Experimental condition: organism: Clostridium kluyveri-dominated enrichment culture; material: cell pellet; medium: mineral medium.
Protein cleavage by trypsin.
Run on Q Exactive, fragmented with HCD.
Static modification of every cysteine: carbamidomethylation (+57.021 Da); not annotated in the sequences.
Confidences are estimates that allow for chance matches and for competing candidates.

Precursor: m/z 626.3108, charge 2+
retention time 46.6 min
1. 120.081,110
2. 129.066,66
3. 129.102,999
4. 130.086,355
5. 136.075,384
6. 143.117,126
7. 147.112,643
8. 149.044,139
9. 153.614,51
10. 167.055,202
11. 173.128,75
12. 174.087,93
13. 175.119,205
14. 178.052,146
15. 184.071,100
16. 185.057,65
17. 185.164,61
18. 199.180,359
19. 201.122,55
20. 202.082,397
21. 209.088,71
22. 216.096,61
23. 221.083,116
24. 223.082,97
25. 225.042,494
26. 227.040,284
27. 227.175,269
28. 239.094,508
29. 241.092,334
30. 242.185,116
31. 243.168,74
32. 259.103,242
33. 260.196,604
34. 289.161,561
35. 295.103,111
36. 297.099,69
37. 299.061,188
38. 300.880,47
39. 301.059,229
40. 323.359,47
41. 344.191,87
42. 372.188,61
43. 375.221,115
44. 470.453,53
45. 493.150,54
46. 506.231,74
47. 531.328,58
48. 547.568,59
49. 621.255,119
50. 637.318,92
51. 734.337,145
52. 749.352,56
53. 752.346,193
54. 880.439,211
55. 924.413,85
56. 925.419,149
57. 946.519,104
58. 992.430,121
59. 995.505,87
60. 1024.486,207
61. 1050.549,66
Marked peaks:
y1+ +K 147.112
y2+ +L 260.196
y3+ +D 375.221
y5+ +FD 637.318
y6+ +D 752.346
y7+ +K 880.439
y9+ +GI 1050.549
b2+ +NS 202.082
b3+ +G 259.103
b4+ +I 372.188
b9+ 992.430
y1-H2O+ 129.102
y1-NH3+ 130.086
y2-H2O+ 242.185
y2-NH3+ 243.168
y6-H2O+ 734.337
b2-H2O+ 184.071
b2-NH3+ 185.057
b3-H2O+ 241.092
a2+ 174.087
a4+ 344.191
immonium F 120.081
Top hit: NSGIKDFDDLK
Reliability: fairly high
Monoisotopic mass: 1250.6143 Da
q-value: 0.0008
Precursor neutral mass: 1250.607 Da
Order taken from the database: N1-S2, F7-D8